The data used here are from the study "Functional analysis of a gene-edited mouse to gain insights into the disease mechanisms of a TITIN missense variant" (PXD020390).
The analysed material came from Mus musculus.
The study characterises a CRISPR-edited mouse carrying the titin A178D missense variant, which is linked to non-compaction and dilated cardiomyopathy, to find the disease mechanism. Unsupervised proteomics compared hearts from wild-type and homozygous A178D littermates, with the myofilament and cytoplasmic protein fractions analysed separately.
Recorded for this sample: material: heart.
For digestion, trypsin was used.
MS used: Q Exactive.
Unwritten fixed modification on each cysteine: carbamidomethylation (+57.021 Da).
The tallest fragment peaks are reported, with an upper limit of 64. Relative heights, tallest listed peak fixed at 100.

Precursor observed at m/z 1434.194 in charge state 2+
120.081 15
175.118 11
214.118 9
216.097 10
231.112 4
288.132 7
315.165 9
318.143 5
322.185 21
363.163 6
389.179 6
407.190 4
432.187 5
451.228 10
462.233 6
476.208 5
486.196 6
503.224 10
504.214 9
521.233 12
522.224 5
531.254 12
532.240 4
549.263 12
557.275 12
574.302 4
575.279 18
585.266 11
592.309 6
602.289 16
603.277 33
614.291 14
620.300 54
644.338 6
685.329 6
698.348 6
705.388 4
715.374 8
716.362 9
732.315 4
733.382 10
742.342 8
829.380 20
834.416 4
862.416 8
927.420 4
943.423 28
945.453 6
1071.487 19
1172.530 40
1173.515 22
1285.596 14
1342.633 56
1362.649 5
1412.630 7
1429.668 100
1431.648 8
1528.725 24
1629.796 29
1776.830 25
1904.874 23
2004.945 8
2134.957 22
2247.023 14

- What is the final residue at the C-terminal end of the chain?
  That is arginine (R).

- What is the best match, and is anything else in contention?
  * ASFTNVIETQFTVSGLTQNSQYEFR 0.99

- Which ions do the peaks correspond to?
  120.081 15 imm(F)
175.118 11 y1
214.118 9 int NV
216.097 10 int TN
231.112 4 unassigned
288.132 7 b3-H2O
315.165 9 int TNV
318.143 5 unassigned
322.185 21 y2
363.163 6 int FTN
389.179 6 b4-H2O
407.190 4 b4
432.187 5 unassigned
451.228 10 y3
462.233 6 int FTNV
476.208 5 unassigned
486.196 6 unassigned
503.224 10 b5-H2O
504.214 9 b5-NH3
521.233 12 b5
522.224 5 unassigned
531.254 12 unassigned
532.240 4 unassigned
549.263 12 unassigned
557.275 12 unassigned
574.302 4 unassigned
575.279 18 unassigned
585.266 11 unassigned
592.309 6 a6
602.289 16 b6-H2O
603.277 33 b6-NH3
614.291 14 y4
620.300 54 b6
644.338 6 unassigned
685.329 6 unassigned
698.348 6 unassigned
705.388 4 a7
715.374 8 b7-H2O
716.362 9 b7-NH3
732.315 4 unassigned
733.382 10 b7
742.342 8 y5
829.380 20 y6
834.416 4 unassigned
862.416 8 b8
927.420 4 unassigned
943.423 28 y7
945.453 6 b9-H2O
1071.487 19 y8
1172.530 40 y9
1173.515 22 unassigned
1285.596 14 y10
1342.633 56 y11
1362.649 5 unassigned
1412.630 7 y12-NH3
1429.668 100 y12
1431.648 8 unassigned
1528.725 24 y13
1629.796 29 y14
1776.830 25 y15
1904.874 23 unassigned
2004.945 8 unassigned
2134.957 22 unassigned
2247.023 14 unassigned

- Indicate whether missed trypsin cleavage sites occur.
  None present.